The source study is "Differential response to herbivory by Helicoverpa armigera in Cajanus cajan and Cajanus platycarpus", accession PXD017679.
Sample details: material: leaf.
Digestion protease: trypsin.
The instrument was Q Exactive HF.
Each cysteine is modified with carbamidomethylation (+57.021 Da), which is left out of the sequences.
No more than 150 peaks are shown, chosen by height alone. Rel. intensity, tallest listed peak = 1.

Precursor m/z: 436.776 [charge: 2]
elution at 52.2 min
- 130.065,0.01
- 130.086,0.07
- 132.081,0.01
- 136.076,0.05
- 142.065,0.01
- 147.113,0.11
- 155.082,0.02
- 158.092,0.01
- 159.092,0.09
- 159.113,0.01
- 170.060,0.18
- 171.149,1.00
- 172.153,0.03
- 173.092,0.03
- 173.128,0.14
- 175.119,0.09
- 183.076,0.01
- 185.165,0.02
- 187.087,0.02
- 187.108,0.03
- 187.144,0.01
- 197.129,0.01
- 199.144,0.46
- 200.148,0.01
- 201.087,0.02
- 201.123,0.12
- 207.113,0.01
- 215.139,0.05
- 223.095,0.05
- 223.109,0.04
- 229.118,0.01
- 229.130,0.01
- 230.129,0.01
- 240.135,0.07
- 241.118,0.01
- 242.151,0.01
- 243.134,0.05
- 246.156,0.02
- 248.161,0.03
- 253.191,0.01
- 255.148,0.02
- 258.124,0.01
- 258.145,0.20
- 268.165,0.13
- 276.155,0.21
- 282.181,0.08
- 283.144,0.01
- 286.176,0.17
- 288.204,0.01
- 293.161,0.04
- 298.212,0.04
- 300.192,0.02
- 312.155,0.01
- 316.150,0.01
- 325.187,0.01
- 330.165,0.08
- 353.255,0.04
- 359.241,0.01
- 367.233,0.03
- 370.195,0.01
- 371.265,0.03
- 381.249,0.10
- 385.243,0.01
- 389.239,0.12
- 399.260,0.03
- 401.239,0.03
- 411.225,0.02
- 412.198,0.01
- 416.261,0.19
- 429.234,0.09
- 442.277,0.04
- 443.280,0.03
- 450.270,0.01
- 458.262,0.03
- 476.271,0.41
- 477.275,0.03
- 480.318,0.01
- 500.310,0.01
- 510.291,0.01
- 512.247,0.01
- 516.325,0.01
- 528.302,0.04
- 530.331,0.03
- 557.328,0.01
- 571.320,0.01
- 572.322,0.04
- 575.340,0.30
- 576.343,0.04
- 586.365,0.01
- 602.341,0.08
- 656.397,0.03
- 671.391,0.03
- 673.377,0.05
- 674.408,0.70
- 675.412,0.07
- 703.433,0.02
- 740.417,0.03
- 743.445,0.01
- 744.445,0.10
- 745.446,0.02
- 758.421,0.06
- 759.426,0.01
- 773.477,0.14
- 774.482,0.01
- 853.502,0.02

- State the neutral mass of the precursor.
  By the relation M = (m/z − 1.00728) × 2, M is 871.537 Da.

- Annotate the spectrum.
  y1-NH3 = 130.086; y1 = 147.113; internal VS-CO = 159.113; a2 = 171.149; a2 M+1 = 172.153; internal SL-CO = 173.128; internal VS = 187.108; b2 = 199.144; b2 M+1 = 200.148; internal SL = 201.123; internal LE-CO = 215.139; y4-NH3^2 = 230.129; internal LE = 243.134; y2-H2O = 258.145; internal VVS-H2O = 268.165; y2 = 276.155; internal VSL-H2O = 282.181; internal VVS = 286.176; b3 = 298.212; internal VSL = 300.192; internal SLE-H2O = 312.155; internal SLE = 330.165; internal VVVS = 385.243; y3 = 389.239; internal VVSL = 399.260; internal VSLE = 429.234; y4-H2O = 458.262; y4 = 476.271; y4 M+1 = 477.275; y5-H2O = 557.328; y5 = 575.340; y5 M+1 = 576.343; y6-H2O = 656.397; y6 = 674.408; y6 M+1 = 675.412; y7 = 773.477; y7 M+1 = 774.482

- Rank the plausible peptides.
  {"VVVVSLEK": "99%"}
Likely co-fragmented peptide: EAAWGLAR (2+), giving y1 = 175.119; b2 = 201.087; y2 = 246.156; y3 = 359.241; y4 = 416.261; y5 = 602.341; y6 = 673.377